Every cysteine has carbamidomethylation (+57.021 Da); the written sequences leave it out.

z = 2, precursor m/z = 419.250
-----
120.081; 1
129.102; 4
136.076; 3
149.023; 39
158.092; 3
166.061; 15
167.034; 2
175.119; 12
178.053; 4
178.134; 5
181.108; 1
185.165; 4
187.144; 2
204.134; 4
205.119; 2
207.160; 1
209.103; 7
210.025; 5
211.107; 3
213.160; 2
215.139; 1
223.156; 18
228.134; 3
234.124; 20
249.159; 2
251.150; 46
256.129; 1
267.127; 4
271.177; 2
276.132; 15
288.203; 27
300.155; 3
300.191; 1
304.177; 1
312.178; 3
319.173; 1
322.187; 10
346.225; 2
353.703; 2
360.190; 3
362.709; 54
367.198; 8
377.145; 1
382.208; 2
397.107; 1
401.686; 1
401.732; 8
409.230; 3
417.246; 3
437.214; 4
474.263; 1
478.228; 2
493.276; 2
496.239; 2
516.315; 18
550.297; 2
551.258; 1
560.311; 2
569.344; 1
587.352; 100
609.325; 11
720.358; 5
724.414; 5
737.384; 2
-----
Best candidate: LHAVEIR (99%)
Mods: none | Chemical formula: C37H64N12O10 | Backbone bonds with an ion: 6 of 6 | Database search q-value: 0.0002 | Protein match: [Fe] hydrogenase, HymB subunit (hymB, A0A916KM88) | Protein positions: 617-623 | Order not fixed by the main ion series: none
Annotated peaks: y5 = 587.352 | y6(2+) = 362.709 | b2 = 251.150 | y2 = 288.203 | a2 = 223.156 | y4 = 516.315 | y1 = 175.119 | b3 = 322.187 | HA internal = 209.103 | y6 = 724.414 | HAVE internal = 437.214 | AVE internal = 300.155 | y1-NH3 = 158.092 | y3 = 417.246 | y6-H2O(2+) = 353.703 | b5 = 550.297 | y2-NH3 = 271.177 | b3-H2O = 304.177 | HA-CO internal = 181.108 | y5-H2O = 569.344

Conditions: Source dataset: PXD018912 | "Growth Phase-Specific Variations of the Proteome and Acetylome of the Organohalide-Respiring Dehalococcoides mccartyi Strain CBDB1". The sample was taken from Dehalococcoides mccartyi CBDB1. Proteins were cut into peptides with trypsin.